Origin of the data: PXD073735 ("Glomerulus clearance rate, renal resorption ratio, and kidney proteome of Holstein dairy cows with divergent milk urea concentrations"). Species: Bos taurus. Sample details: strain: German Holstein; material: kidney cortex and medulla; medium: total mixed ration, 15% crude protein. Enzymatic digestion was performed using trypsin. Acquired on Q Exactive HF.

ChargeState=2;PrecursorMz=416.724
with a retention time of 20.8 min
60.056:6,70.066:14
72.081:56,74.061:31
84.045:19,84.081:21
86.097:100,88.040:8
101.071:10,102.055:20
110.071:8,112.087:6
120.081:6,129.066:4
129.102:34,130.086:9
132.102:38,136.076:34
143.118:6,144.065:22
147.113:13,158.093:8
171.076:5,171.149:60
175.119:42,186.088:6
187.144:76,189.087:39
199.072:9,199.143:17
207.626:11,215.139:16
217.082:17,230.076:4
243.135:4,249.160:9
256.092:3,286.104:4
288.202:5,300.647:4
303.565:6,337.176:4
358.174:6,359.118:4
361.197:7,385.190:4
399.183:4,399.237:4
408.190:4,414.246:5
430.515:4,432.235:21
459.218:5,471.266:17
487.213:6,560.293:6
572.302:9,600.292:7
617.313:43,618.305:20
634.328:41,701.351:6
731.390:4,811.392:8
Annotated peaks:
| m/z | ion |
|---|---|
| 132.102 | y(1) |
| 618.305 | y(5) |
| 731.390 | y(6) |
| 215.139 | b(2) |
| 572.302 | b(5) |
| 701.351 | b(6) |
| 243.135 | y(2)-18 |
| 600.292 | y(5)-18 |
| 300.647 | y(5)-18(2+) |
| 74.061 | a(1) |
| 187.144 | a(2) |
| 358.174 | internal-KND |
| 359.118 | internal-NDE |
| 487.213 | internal-KNDE |
| 84.045 | immonium E-18 |
| 84.081 | immonium K-17 |
| 86.097 | immonium L/I |
| 88.040 | immonium D |
| 102.055 | immonium E |
Sequence: TLKNDEL (prob. 0.90)
Modified residues: none | Molecular formula: C35H61N9O14 | Explained intensity: 38% | Cleavages seen: 4 of 6 | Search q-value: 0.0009 | Source protein: Hypoxia up-regulated protein 1 (HYOU1, A0A3Q1MJM1) | Residues the ladder does not order: K3-D5